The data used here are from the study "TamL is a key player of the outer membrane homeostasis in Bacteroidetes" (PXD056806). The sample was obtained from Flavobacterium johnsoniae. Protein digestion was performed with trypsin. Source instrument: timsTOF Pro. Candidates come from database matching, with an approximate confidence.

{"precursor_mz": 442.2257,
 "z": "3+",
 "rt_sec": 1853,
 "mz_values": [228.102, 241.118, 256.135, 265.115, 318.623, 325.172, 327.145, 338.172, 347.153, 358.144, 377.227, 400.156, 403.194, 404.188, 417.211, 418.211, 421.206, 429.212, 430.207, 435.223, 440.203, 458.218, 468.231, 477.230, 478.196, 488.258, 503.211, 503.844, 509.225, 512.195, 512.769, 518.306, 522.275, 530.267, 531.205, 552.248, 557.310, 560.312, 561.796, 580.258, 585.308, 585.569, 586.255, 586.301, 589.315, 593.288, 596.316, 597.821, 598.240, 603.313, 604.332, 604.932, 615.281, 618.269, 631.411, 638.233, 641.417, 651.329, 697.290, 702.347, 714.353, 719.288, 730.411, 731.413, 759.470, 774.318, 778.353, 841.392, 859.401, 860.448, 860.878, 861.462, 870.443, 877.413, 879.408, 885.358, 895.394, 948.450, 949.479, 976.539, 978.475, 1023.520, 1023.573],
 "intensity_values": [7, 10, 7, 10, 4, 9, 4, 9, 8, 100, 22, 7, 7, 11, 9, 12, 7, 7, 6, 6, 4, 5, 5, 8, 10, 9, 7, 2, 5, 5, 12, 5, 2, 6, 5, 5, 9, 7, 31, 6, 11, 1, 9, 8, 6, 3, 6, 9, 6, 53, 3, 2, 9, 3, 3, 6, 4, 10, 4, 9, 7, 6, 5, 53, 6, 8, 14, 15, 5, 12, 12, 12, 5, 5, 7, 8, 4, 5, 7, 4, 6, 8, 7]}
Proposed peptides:
  MAVYEKPEMVK (confidence 99%)
Mods: none | Chemical formula: C59H97N13O17S2 | Calculated monoisotopic mass: 1323.6567 Da | Explained intensity: 39% | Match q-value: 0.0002 | From protein: Protein involved in polysaccharide export, contains SLBB domain of the beta-grasp fold (SAMN05444388_103343, A0A1M5L632)
Marked peaks: y3 (377.23) | y5 (603.31) | y6 (731.41) | y7 (860.45) | y8 (1023.52) | y9 2+ (561.80) | b8 (948.45) | y4-H2O (488.26) | y5-H2O (585.31) | internal PEM (358.14) | internal YEK (421.21)